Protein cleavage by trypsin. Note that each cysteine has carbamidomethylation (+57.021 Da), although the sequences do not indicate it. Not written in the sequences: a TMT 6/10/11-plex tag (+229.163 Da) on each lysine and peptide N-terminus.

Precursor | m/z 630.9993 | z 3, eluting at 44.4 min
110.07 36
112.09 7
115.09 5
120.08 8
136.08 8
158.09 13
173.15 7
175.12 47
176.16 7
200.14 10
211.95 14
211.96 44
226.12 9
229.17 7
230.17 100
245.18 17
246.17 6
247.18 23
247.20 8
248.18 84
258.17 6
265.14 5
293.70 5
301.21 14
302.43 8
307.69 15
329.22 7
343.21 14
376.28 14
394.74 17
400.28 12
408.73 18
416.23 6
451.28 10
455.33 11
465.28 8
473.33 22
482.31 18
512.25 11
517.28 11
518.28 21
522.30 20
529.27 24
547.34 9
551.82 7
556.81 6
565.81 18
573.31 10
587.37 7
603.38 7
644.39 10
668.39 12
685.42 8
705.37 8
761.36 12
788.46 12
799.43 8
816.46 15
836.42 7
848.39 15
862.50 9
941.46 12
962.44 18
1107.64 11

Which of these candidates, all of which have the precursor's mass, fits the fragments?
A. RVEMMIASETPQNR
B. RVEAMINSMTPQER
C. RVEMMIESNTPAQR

Answer: B
How many b and y ions does each candidate match? 2 for A, 14 for B and 2 for C.

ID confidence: 0.99
Ions assigned:
230.17  intact tag
175.12  y1
529.27  y4
522.30  b7++
408.73  b5++
962.44  y8
565.81  b8++
816.46  b5
848.39  y7
307.69  b3++
343.21  b4++
158.09  y1-NH3
788.46  a5
668.39  b4-NH3
761.36  y6
512.25  y4-NH3
685.42  b4
465.28  b6++
799.43  b5-NH3
112.09  immonium R-NH3
556.81  b8-H2O++
265.14  y4++
Apparently also in the isolation window: AVFAGGPGK (2+), giving y1 376.28, b2 400.28, b3 547.34, y4 587.37, y5 644.39, y7 862.50